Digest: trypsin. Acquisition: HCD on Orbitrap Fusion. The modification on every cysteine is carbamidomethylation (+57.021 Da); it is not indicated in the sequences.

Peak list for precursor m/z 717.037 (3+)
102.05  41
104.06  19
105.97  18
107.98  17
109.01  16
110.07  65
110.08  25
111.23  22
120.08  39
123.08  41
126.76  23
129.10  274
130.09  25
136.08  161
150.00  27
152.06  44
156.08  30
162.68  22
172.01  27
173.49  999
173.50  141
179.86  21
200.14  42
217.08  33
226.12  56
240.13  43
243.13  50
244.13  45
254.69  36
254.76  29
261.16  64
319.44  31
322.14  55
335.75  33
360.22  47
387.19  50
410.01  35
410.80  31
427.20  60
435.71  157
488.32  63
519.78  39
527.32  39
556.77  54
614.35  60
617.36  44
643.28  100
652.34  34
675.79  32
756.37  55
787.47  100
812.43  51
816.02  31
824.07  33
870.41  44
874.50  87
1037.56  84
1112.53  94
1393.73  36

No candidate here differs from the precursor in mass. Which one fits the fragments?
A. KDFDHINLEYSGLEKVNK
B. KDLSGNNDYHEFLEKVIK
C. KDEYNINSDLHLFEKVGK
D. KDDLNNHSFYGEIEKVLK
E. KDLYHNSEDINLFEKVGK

Answer A: KDFDHINLEYSGLEKVNK. Count the b and y ions that match: 16 for A, 1 for B, 1 for C, 1 for D and 1 for E.

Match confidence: very strong, 99%
Fragment assignments: 261.16 is y2 | 360.22 is y3 | 488.32 is y4 | 617.36 is y5 | 787.47 is y7 | 874.50 is y8 | 1037.56 is y9 | 1393.73 is y12 | 244.13 is b2 | 643.28 is b5 | 322.14 is b5++ | 756.37 is b6 | 870.41 is b7 | 435.71 is b7++ | 1112.53 is b9 | 556.77 is b9++ | 129.10 is y1-H2O | 130.09 is y1-NH3 | 226.12 is b2-H2O | 427.20 is b7-NH3++ | 387.19 is SGLE internal | 102.05 is immonium E | 110.07 is immonium H | 120.08 is immonium F | 136.08 is immonium Y